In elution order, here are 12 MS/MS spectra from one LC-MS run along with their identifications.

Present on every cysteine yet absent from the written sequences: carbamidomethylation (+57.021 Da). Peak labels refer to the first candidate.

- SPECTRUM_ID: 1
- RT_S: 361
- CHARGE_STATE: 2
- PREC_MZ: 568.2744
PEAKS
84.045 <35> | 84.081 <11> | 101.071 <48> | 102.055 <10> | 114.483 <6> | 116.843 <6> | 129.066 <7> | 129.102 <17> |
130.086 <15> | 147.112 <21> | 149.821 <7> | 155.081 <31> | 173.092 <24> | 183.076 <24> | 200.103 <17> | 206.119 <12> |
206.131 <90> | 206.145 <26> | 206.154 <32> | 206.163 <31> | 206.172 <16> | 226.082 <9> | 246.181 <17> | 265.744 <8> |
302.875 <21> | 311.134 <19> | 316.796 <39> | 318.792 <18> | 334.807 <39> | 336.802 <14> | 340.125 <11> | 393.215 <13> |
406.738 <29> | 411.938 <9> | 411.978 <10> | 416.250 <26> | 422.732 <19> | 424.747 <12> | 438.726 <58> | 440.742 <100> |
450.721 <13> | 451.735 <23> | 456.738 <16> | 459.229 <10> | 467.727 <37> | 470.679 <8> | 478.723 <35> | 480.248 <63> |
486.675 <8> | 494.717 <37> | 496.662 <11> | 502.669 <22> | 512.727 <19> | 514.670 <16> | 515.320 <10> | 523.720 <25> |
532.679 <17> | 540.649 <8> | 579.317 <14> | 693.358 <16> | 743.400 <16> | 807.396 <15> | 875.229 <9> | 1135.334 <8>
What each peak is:
  147.112 y1 +K
  246.181 y2 +V
  393.215 y3 +M(+15.99)
  480.248 y4 +S
  579.317 y5 +V
  693.358 y6 +N
  807.396 y7 +N
  129.102 y1-18
  130.086 y1-17
  416.250 y4-64
  515.320 y5-64
  743.400 y7-64
  459.229 y8-18^2+
  183.076 b2-18
  311.134 b3-18
  102.055 a1
  173.092 a2
  84.045 imm. E-18
  84.081 imm. K-17
  101.071 imm. Q
Proposed peptide: EAQNNVSM(+15.99)VK
Confidence: confident, 99%

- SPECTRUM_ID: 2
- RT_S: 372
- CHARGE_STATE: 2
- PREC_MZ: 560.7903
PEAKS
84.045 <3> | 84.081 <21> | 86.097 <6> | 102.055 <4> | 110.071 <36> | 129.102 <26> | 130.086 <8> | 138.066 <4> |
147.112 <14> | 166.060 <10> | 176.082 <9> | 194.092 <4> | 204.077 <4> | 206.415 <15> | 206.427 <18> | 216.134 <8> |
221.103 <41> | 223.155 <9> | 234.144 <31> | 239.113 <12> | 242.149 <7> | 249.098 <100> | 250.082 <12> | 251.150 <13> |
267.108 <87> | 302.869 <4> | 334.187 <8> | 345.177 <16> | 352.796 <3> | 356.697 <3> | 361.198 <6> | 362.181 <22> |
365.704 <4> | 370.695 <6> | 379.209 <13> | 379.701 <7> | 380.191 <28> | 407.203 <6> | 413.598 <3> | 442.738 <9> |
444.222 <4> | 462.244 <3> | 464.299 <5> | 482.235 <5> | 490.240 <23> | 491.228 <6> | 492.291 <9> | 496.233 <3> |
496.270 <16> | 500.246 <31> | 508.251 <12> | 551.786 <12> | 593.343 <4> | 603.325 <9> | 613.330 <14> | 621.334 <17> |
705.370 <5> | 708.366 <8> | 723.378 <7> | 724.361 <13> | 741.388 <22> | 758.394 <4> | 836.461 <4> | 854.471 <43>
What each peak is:
  147.112 y1 +K
  234.144 y2 +S
  500.246 y4 +HE
  613.330 y5 +L
  741.388 y6 +Q
  854.471 y7 +I
  496.270 y8^2+ +H
  267.108 b2 +EH
  380.191 b3 +I
  508.251 b4 +Q
  621.334 b5 +L
  758.394 b6 +H
  379.701 b6^2+
  444.222 b7^2+ +E
  129.102 y1-18
  130.086 y1-17
  216.134 y2-18
  345.177 y3-18
  482.235 y4-18
  723.378 y6-18
  724.361 y6-17
  836.461 y7-18
  249.098 b2-18
  362.181 b3-18
  490.240 b4-18
  491.228 b4-17
  603.325 b5-18
  370.695 b6-18^2+
  102.055 a1
  239.113 a2
  593.343 a5
  551.786 parent-18^2+
  223.155 internal HI-28
  242.149 internal IQ
  251.150 internal HI
  379.209 internal HIQ
  492.291 internal HIQL
  84.045 imm. E-18
  84.081 imm. K-17
  86.097 imm. L/I
  110.071 imm. H
Proposed peptide: EHIQLHESK
Confidence: confident, 99%

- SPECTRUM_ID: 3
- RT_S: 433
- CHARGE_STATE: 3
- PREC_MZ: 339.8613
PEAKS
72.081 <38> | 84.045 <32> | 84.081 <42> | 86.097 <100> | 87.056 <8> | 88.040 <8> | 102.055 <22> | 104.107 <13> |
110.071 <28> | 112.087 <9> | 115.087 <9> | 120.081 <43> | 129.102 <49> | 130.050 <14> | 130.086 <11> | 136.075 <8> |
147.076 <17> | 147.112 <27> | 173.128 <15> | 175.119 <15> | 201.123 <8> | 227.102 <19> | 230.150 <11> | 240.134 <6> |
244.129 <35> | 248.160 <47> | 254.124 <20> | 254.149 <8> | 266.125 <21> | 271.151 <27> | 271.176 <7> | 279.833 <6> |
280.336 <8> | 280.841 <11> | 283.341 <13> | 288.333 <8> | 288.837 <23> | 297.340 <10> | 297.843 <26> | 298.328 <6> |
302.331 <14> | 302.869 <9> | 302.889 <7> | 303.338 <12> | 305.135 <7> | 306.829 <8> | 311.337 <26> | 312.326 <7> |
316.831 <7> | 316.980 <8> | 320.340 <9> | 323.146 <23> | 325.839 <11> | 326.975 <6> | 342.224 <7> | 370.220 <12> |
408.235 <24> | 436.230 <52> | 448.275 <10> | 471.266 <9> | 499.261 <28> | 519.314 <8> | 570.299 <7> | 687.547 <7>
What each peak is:
  147.112 y1 +K
  248.160 y2 +T
  448.275 y4 +SI
  519.314 y5 +A
  271.151 b2 +NR
  370.220 b3 +V
  499.261 b4 +E
  570.299 b5 +A
  436.230 b8^2+ +SIT
  129.102 y1-18
  130.086 y1-17
  230.150 y2-18
  254.124 b2-17
  87.056 a1
  342.224 a3
  471.266 a4
  72.081 imm. V
  84.045 imm. E-18
  84.081 imm. K-17
  86.097 imm. L/I
  102.055 imm. E
  112.087 imm. R-17
Proposed peptide: NRVEASITK
Confidence: confident, 99%

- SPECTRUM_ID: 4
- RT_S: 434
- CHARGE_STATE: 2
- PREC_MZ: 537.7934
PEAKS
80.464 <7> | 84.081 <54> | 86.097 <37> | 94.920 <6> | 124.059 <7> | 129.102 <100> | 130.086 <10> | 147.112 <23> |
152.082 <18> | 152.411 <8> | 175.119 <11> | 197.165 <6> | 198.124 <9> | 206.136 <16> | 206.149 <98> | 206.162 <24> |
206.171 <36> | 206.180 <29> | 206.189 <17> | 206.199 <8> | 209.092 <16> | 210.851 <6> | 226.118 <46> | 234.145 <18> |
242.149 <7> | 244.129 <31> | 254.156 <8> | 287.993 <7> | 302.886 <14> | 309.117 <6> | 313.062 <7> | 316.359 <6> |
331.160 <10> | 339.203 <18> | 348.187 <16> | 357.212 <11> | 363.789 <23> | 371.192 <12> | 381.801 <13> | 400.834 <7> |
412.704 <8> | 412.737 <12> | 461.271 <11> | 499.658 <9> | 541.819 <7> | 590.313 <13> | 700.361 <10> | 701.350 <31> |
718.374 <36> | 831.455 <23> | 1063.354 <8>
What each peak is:
  147.112 y1 +K
  234.145 y2 +S
  348.187 y3 +N
  461.271 y4 +I
  590.313 y5 +E
  718.374 y6 +Q
  831.455 y7 +I
  244.129 b2 +DK
  357.212 b3 +I
  129.102 y1-18
  130.086 y1-17
  331.160 y3-17
  700.361 y6-18
  701.350 y6-17
  226.118 b2-18
  339.203 b3-18
  371.192 internal IQE
  84.081 imm. K-17
  86.097 imm. L/I
Proposed peptide: DKIQEINSK
Confidence: confident, 99%

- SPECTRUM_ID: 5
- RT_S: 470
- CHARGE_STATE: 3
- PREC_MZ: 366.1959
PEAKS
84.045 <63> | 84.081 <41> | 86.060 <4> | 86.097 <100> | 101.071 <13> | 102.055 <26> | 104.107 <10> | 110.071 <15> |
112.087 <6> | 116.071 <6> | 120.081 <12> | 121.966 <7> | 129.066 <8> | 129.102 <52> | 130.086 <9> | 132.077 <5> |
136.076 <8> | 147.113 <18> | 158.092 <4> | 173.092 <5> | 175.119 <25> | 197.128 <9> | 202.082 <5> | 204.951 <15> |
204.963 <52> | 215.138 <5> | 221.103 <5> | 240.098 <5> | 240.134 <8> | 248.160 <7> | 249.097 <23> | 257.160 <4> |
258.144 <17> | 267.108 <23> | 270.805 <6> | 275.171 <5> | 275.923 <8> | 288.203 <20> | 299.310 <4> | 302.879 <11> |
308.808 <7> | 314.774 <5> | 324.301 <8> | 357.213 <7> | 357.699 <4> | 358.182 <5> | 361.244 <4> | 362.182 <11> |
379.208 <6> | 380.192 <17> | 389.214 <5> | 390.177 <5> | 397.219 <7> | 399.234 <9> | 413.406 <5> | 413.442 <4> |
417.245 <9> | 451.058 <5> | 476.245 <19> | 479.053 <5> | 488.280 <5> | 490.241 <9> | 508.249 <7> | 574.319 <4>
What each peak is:
  147.113 y1 +K
  275.171 y2 +Q
  389.214 y3 +N
  476.245 y4 +S
  267.108 b2 +EH
  380.192 b3 +L
  508.249 b4 +Q
  129.102 y1-18
  130.086 y1-17
  257.160 y2-18
  258.144 y2-17
  249.097 b2-18
  362.182 b3-18
  490.241 b4-18
  102.055 a1
  379.208 internal HLQ
  84.045 imm. E-18
  84.081 imm. K-17
  86.097 imm. L/I
  101.071 imm. Q
  110.071 imm. H
Proposed peptide: EHLQLSNQK
Confidence: confident, 99%

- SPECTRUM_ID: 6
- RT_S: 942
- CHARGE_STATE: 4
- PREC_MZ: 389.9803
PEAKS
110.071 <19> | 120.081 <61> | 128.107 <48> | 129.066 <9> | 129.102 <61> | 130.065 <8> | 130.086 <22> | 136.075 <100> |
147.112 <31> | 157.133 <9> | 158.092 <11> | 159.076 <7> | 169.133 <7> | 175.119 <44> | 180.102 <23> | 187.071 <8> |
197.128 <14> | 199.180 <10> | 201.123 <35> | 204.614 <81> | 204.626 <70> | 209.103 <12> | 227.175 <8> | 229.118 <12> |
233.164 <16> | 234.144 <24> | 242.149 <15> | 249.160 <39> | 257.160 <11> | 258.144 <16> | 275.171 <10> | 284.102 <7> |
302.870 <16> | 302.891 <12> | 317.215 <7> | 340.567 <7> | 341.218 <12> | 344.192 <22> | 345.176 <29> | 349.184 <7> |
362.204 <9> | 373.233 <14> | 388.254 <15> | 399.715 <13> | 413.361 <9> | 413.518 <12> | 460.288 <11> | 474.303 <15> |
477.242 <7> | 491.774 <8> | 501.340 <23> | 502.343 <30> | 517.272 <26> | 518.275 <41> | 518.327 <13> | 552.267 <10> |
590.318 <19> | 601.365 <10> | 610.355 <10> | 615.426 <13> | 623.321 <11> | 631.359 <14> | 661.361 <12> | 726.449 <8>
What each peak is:
  147.112 y1 +K
  234.144 y2 +S
  362.204 y3 +Q
  590.318 y5 +DL
  129.102 b2^2+ +KK
  726.449 b6
  130.086 y1-17
  344.192 y3-18
  345.176 y3-17
Proposed peptide: KKLEVQLQDLQSK
Confidence: confident, 99%

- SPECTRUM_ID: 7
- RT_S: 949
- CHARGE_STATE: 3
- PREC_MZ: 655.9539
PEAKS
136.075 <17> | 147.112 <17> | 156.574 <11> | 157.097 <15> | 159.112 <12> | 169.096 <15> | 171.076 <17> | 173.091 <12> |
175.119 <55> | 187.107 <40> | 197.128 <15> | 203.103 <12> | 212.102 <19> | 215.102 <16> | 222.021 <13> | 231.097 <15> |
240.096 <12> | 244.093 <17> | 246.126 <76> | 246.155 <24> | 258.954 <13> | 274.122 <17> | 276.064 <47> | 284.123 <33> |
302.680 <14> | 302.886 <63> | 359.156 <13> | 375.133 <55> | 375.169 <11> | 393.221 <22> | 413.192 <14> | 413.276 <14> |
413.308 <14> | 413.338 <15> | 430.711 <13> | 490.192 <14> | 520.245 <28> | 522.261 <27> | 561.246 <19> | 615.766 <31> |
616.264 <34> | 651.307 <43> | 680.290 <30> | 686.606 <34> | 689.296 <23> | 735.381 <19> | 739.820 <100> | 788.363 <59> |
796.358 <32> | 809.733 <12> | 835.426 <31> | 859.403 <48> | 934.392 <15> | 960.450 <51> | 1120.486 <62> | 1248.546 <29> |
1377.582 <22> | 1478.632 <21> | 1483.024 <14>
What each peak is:
  175.119 y1 +R
  246.155 y2 +A
  393.221 y3 +F
  522.261 y4 +E
  651.307 y5 +E
  788.363 y6 +H
  859.403 y7 +A
  960.450 y8 +T
  1120.486 y9 +C
  1248.546 y10 +Q
  1377.582 y11 +E
  689.296 y11^2+
  1478.632 y12 +T
  739.820 y12^2+
  796.358 y13^2+ +L
  215.102 b2 +VD
  375.133 b3 +C
  615.766 y10-18^2+
  616.264 y10-17^2+
  680.290 y11-18^2+
  187.107 a2
  173.091 internal TA
  203.103 internal TE-28
  231.097 internal TE
  246.126 internal CL-28
  274.122 internal CL
  276.064 internal DC
  359.156 internal TEQ
  375.169 internal CLT
  490.192 internal DCLT
Proposed peptide: VDCLTEQCTAHEEFAR
Confidence: confident, 99%

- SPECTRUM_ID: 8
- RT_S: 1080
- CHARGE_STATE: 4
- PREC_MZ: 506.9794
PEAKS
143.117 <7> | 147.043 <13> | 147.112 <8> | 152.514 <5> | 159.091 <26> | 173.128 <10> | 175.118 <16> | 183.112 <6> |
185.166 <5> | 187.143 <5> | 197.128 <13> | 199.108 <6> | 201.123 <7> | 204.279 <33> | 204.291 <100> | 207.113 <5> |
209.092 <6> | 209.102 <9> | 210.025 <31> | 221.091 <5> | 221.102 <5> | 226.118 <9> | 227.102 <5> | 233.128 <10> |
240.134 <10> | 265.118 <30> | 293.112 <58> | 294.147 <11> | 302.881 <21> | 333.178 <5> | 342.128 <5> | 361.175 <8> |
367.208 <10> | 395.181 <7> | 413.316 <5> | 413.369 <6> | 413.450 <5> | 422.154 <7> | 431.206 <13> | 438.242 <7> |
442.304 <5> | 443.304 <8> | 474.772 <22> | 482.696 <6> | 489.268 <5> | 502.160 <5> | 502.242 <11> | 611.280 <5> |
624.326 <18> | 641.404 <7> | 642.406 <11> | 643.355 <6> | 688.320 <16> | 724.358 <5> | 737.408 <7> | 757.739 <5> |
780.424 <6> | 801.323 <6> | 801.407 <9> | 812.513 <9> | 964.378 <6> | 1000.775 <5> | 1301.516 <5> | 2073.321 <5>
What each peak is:
  147.112 y1 +K
  294.147 y2 +M(+15.99)
  431.206 y3 +H
  502.242 y4 +A
  688.320 y5 +W
  801.407 y6 +L
  611.280 y9^2+ +CPY
  221.091 b2 +YG
  964.378 b8
  482.696 b8^2+
  367.208 y3-64
  438.242 y4-64
  624.326 y5-64
  737.408 y6-64
  159.091 imm. W
Proposed peptide: YGNKPEDCPYLWAHM(+15.99)K
Confidence: confident, 99%

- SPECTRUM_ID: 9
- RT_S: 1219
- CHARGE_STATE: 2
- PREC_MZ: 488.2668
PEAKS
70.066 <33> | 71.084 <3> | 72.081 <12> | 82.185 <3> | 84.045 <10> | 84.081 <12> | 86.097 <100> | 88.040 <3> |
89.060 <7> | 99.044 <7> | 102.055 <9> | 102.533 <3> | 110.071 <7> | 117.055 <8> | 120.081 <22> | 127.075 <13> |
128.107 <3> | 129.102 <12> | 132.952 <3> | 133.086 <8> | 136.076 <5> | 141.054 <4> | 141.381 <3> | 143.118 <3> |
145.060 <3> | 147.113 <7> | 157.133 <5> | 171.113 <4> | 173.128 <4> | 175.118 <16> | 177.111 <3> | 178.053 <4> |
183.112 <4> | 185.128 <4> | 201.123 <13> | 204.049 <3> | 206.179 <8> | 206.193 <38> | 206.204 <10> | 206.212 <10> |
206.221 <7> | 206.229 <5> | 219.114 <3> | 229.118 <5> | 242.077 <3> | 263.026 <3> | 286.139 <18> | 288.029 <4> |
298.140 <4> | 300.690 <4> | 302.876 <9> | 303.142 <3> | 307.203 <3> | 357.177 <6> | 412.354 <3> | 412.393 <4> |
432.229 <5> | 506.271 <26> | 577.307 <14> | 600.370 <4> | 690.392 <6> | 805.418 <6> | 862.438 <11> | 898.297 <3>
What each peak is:
  175.118 y1 +R
  506.271 y4 +PSF
  577.307 y5 +A
  690.392 y6 +L
  805.418 y7 +D
  862.438 y8 +G
  171.113 b2 +LG
  286.139 b3 +D
  143.118 a2
  157.133 internal LA-28
  185.128 internal LA
  201.123 internal DL-28
  229.118 internal DL
  357.177 internal GDLA
  70.066 imm. P
  86.097 imm. L/I
  88.040 imm. D
  120.081 imm. F
Proposed peptide: LGDLAPSFR
Confidence: confident, 99%

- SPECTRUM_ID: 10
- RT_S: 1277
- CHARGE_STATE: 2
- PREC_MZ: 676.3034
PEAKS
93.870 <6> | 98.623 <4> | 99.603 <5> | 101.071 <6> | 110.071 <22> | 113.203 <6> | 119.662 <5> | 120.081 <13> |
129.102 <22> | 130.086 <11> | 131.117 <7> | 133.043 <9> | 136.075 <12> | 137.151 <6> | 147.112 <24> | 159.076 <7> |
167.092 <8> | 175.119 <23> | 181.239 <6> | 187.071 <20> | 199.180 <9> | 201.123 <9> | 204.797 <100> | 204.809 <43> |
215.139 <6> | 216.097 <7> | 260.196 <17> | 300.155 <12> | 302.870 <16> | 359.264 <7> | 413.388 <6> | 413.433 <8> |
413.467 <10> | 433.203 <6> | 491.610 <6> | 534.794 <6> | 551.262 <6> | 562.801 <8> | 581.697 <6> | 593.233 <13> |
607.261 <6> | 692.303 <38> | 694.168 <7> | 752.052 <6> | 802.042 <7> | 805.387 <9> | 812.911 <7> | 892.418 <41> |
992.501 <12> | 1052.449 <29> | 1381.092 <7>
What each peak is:
  175.119 y1 +R
  433.203 y3 +EE
  593.233 y4 +C
  692.303 y5 +V
  805.387 y6 +I
  892.418 y7 +S
  1052.449 y8 +C
  187.071 b2 +DA
  300.155 b3 +L
  159.076 a2
  133.043 imm. C(cam)
Proposed peptide: DALCSIVCEER
Confidence: confident, 99%

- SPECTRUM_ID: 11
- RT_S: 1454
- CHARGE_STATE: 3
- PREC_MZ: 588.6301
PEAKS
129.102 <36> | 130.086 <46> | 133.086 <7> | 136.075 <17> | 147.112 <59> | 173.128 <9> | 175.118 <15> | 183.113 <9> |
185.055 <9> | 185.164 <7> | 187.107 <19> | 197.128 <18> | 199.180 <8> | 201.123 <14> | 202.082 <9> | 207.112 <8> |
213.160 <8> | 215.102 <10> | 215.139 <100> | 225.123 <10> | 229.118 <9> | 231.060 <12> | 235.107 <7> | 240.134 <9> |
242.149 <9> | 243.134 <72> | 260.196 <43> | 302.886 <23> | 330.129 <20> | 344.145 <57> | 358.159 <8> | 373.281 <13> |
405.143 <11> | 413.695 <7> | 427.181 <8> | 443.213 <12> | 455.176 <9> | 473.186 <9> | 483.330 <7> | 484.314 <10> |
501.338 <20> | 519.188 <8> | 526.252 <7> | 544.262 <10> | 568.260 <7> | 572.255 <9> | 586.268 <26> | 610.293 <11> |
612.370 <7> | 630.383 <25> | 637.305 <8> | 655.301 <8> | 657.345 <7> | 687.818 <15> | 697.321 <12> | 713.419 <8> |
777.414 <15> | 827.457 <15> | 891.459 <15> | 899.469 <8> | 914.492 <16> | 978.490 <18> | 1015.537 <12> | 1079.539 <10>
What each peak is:
  147.112 y1 +K
  260.196 y2 +I
  373.281 y3 +I
  501.338 y4 +Q
  630.383 y5 +E
  777.414 y6 +M(+15.99)
  891.459 y7 +N
  978.490 y8 +S
  1079.539 y9 +T
  243.134 b2 +LE
  586.268 b5 +LDD
  129.102 y1-18
  130.086 y1-17
  483.330 y4-18
  484.314 y4-17
  612.370 y5-18
  713.419 y6-64
  827.457 y7-64
  914.492 y8-64
  1015.537 y9-64
  225.123 b2-18
  568.260 b5-18
  215.139 a2
  173.128 internal VT-28
  183.113 internal VT-18
  187.107 internal DV-28
  201.123 internal VT
  202.082 internal SN
  215.102 internal DV
  229.118 internal LD
  231.060 internal DD
  242.149 internal QI
  330.129 internal DDV
  344.145 internal LDD
  358.159 internal ELD
  405.143 internal M(+15.99)EQ
  443.213 internal LDDV
  473.186 internal ELDD
  519.188 internal NM(+15.99)EQ
Proposed peptide: LELDDVTSNM(+15.99)EQIIK
Confidence: confident, 99%

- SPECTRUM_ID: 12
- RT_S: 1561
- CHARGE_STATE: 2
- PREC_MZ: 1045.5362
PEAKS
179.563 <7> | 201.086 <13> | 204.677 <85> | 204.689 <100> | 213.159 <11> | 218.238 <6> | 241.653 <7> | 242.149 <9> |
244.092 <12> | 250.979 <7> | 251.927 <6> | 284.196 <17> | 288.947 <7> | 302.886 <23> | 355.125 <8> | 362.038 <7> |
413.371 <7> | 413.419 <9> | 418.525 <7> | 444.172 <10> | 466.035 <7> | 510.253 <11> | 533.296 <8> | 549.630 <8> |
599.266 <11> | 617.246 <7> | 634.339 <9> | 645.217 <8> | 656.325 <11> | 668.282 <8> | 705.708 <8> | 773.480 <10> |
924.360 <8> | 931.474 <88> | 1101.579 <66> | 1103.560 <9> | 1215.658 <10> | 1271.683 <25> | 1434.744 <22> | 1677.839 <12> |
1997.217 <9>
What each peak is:
  533.296 y5
  634.339 y6 +T
  931.474 y9 +PAE
  1101.579 y11 +GL
  1271.683 y13 +GI
  1434.744 y14 +Y
  1677.839 y16 +NE
  213.159 b2 +VL
  284.196 b3 +A
  656.325 b6 +ENE
  510.253 b5-17
  444.172 internal AENE
  599.266 internal PAETAE
Proposed peptide: VLAENEYGIGLPAETAESVK
Confidence: fairly confident, 90%

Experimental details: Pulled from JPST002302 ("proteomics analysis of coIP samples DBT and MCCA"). Organism: Mus musculus. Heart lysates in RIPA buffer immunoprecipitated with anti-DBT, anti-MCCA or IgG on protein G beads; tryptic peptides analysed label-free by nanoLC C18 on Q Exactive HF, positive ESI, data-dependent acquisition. Sample details: treatment: IgG control pull-down. Digested with trypsin. Fragmentation used: HCD.